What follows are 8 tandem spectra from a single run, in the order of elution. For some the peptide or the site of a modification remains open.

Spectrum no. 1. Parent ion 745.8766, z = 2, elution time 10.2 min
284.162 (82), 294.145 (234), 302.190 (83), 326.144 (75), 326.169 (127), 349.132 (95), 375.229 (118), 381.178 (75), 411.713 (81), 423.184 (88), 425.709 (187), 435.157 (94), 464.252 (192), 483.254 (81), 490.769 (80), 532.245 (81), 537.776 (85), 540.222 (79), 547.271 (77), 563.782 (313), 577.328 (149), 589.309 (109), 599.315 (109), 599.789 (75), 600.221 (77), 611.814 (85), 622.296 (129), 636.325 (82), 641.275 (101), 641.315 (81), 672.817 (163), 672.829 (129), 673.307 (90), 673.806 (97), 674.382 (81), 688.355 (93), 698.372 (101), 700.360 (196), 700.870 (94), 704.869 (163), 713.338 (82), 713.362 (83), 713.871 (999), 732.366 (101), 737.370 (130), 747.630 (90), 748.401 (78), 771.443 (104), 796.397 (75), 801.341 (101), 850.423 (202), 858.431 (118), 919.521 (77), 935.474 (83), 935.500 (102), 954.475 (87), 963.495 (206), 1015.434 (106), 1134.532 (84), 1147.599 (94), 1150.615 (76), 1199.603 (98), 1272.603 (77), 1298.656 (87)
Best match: VTRPDSGHLYAM(+15.99)K
Confidence in the match: 99%
Molecular formula: C64H103N19O20S
Monoisotopic mass: 1489.7347 Da
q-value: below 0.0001
Organism: Mus musculus
Annotated peaks: 294.145 = y2; 381.178 = y6-NH3++; 425.709 = b8++; 563.782 = b10++; 577.328 = y5-CH4SO; 599.315 = b11++; 672.817 = b12++; 713.362 = b7; 713.871 = precursor-CH4SO++; 737.370 = precursor-NH3++; 850.423 = b8; 935.500 = a9; 963.495 = b9; 1134.532 = y10; 1272.603 = y11-H2O

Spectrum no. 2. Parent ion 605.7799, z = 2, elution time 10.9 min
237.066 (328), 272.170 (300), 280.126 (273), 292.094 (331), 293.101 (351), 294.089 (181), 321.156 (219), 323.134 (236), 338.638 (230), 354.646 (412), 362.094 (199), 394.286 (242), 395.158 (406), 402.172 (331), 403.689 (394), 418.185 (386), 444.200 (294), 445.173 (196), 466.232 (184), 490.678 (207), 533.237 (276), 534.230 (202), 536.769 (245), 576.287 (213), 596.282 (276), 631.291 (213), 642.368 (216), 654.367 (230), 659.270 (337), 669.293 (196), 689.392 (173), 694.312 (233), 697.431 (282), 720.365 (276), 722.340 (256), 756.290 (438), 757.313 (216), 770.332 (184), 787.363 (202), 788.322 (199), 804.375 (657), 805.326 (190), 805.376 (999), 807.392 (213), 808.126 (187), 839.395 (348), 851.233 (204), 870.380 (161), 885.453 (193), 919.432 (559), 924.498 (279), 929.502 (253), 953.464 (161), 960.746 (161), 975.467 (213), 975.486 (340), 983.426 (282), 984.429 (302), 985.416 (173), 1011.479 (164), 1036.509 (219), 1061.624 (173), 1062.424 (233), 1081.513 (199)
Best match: LNGGLGTSM(+15.99)GC(+57.02)K
Confidence in the match: 50%
Annotated peaks: 756.290 = y7; 919.432 = y10-CH4SO; 983.426 = y10; 984.429 = y10 M+1

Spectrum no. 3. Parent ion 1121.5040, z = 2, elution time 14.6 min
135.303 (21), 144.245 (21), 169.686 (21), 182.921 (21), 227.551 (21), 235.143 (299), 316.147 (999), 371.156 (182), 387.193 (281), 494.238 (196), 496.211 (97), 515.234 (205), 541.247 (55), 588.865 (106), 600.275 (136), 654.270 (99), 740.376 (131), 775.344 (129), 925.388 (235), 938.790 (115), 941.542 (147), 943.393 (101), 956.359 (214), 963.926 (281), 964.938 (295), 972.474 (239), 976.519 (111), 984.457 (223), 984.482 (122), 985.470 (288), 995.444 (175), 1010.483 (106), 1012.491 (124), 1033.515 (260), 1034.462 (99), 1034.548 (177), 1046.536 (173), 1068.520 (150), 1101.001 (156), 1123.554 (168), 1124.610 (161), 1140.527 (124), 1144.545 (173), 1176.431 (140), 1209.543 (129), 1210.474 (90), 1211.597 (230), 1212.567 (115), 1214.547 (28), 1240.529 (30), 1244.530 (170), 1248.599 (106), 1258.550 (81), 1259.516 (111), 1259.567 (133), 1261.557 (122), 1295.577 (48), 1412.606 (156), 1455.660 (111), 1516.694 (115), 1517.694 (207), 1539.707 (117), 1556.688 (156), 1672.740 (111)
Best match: EGKEAGSEPVPEQESTEAAPAE
Confidence in the match: 60%
Annotated peaks: 316.147 = y3; 371.156 = int. GSEP; 387.193 = y4; 515.234 = b5; 775.344 = y8; 963.926 = b19++; 984.457 = b10; 1240.529 = y12-H2O; 1258.550 = y12

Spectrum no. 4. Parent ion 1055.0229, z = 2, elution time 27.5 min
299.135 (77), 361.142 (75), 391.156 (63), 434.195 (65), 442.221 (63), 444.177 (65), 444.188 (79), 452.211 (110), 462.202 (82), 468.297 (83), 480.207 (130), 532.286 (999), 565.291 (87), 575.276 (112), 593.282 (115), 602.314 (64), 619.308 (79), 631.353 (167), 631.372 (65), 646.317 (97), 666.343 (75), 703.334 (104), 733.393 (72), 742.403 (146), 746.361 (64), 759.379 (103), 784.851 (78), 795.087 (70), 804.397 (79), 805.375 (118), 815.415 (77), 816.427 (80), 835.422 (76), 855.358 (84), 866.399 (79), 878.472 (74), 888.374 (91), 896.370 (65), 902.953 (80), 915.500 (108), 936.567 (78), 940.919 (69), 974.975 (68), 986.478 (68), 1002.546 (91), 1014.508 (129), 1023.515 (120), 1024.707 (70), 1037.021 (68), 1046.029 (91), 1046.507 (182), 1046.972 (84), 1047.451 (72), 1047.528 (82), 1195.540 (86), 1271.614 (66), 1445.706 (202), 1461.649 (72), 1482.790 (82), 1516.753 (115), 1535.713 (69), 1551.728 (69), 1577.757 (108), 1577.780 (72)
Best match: ATGSYIAGTNGNSNGLVPM(+15.99)LR
Confidence in the match: 90%
Molecular formula: C88H145N27O31S
Monoisotopic mass: 2108.0321 Da
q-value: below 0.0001
Organism: Mus musculus
Annotated peaks: 299.135 = b4-H2O; 452.211 = a5; 462.202 = b5-H2O; 480.207 = b5; 532.286 = y4; 565.291 = a6; 575.276 = b6-H2O; 593.282 = b6; 631.353 = y5; 646.317 = b7-H2O; 703.334 = b8-H2O; 804.397 = b9-H2O; 815.415 = y16++; 915.500 = y8; 1002.546 = y9; 1046.029 = precursor-H2O++; 1046.507 = precursor-NH3++; 1445.706 = y14; 1461.649 = b16-NH3; 1516.753 = y15; 1577.757 = b17

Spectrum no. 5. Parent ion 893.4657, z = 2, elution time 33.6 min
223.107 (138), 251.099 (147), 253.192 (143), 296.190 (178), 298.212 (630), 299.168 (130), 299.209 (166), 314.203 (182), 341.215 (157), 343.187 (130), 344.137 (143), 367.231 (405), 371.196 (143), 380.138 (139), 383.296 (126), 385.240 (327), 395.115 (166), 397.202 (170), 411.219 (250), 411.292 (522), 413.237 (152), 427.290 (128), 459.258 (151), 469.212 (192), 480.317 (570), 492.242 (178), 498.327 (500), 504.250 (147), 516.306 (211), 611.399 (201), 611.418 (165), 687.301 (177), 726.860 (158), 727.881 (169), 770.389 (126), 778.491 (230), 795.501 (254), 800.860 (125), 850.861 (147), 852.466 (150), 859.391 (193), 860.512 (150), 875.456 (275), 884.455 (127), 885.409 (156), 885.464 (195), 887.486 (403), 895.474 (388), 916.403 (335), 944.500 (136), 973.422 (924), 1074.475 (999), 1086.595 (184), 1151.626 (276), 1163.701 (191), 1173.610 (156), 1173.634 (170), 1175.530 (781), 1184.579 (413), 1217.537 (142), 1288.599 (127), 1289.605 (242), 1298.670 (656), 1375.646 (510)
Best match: LALLSLTTGGTAEM(+15.99)YTK
Confidence in the match: 99%
Molecular formula: C78H132N18O27S
Monoisotopic mass: 1784.9230 Da
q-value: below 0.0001
Organism: Mus musculus
Annotated peaks: 298.212 = b3; 411.219 = y3; 411.292 = b4; 427.290 = int. LLSL; 480.317 = b5-H2O; 498.327 = b5; 611.418 = b6; 687.301 = y5; 795.501 = b8-H2O; 859.391 = y7; 884.455 = precursor-H2O++; 916.403 = y8; 973.422 = y9; 1074.475 = y10; 1175.530 = y11; 1288.599 = y12; 1375.646 = y13

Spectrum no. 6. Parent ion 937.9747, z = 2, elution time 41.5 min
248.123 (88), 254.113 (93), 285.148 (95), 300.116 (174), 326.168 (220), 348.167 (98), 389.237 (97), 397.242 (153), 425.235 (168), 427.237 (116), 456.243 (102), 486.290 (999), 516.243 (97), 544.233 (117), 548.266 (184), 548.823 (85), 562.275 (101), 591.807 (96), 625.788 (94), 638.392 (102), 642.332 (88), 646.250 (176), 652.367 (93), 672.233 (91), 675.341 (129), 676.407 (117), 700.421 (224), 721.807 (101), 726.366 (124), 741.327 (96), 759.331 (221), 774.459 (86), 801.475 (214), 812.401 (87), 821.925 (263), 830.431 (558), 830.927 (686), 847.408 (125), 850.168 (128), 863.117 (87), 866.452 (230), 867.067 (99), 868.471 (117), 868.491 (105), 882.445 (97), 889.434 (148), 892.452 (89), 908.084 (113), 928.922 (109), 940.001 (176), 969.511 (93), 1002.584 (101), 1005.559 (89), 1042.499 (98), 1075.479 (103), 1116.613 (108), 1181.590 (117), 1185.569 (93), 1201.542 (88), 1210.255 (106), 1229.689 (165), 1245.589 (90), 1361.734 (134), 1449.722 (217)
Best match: GSAPSDMLDSLTTIPELK
Confidence in the match: 90%
Molecular formula: C80H135N19O30S
Monoisotopic mass: 1873.9343 Da
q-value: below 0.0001
Organism: Mus musculus
Annotated peaks: 300.116 = int. PSD; 389.237 = y3; 486.290 = y4; 646.250 = b7; 700.421 = y6; 741.327 = b8-H2O; 759.331 = b8; 801.475 = y7; 830.431 = y15++; 830.927 = y15++ M+1; 1116.613 = y10; 1229.689 = y11

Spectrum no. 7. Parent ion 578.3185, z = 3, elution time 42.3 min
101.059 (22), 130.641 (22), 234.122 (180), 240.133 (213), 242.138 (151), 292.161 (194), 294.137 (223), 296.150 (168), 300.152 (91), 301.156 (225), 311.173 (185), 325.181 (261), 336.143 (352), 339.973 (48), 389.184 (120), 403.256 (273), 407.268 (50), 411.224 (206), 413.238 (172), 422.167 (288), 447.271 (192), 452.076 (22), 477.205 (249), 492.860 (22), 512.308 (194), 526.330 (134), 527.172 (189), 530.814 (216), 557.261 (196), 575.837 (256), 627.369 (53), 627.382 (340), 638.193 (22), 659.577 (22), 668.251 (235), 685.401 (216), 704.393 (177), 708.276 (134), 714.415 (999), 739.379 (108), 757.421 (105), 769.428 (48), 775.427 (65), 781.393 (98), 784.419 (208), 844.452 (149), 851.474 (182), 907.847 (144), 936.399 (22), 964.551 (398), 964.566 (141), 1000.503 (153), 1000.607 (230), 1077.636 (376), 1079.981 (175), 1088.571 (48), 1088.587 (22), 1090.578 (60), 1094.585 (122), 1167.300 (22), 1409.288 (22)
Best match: ENIVEAIIHSPELIR
Confidence in the match: 50%
Annotated peaks: 413.238 = int. IVEA; 530.814 = y9-NH3++; 627.382 = y5; 714.415 = y6; 851.474 = y7; 964.551 = y8; 1077.636 = y9; 1088.571 = b10-H2O

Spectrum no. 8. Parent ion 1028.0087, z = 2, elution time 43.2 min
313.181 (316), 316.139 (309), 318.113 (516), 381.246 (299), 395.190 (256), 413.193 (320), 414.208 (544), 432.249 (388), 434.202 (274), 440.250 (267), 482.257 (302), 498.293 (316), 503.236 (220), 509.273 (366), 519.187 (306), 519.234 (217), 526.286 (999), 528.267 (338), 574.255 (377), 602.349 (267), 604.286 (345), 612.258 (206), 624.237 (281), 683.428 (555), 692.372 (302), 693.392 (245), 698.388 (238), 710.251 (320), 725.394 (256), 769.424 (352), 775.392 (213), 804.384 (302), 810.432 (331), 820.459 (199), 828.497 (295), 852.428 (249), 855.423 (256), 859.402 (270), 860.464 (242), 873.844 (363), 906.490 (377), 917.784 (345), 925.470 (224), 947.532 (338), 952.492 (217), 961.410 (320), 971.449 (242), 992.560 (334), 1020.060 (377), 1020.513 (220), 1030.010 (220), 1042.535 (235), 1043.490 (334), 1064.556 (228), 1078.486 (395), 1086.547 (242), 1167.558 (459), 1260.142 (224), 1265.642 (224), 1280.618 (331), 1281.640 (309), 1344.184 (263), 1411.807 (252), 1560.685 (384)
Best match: LIDFSAQISEGMAFIEQR
Confidence in the match: 60%
Annotated peaks: 414.208 = y3-H2O; 528.267 = y4-NH3; 692.372 = y5; 775.392 = b7; 1086.547 = b10-H2O; 1167.558 = y10; 1280.618 = y11

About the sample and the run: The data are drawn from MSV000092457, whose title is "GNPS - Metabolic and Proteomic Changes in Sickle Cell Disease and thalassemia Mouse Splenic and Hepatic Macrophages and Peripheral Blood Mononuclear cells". Sample source (organism): Mus musculus. The sample: material: spleen macrophages; health: beta-thalassemia; genotype: Hbbth3/+ (heterozygous beta1/beta2 globin deletion). Digestion was done with trypsin. MS/MS acquired on timsTOF Pro 2.